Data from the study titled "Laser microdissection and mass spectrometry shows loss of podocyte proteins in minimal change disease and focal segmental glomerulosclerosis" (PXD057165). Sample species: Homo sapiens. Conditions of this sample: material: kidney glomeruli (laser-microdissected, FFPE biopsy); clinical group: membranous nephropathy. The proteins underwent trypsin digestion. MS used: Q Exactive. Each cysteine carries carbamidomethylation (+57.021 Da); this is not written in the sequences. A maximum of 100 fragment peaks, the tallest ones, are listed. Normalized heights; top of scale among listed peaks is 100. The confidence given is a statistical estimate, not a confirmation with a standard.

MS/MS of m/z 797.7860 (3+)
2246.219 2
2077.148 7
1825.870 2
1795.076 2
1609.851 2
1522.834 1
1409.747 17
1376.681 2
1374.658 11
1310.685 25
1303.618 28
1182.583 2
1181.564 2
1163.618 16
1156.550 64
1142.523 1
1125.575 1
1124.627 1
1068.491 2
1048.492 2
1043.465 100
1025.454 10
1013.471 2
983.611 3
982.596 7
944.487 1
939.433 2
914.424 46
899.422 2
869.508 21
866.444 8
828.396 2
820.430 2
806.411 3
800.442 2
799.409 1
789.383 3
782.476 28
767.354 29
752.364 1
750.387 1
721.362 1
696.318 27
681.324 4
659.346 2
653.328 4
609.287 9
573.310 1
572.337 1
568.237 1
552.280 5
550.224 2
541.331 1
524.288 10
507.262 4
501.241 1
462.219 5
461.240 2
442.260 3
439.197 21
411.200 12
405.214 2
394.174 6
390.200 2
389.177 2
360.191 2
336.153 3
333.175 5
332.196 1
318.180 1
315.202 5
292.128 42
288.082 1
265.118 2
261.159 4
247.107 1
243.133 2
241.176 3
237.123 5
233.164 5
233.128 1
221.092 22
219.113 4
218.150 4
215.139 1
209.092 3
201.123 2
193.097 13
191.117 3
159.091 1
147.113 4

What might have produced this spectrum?
* (-17.03)-QPPYQLRPSLFVLSPIKEPAK [high, 99%]

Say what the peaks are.
782.476 (y7); 1310.685 (b11); 869.508 (y8); 1409.747 (b12); 1163.618 (b10); 866.444 (b7); 982.596 (y9); 2077.148 (b18); 315.202 (y3); 218.150 (y2); 147.113 (y1); 209.092 (b2); 405.214 (int(YQL)); 1795.076 (y16); 201.123 (y2-NH3); 1609.851 (b14); 1522.834 (b13); 572.337 (y5); 541.331 (y10^2+); 573.310 (b10-H2O^2+)

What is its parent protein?
Synaptopodin (SYNPO, Q8N3V7), residues 806 to 826.

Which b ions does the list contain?
b2, b7, b10, b11, b12, b13, b14 and b18.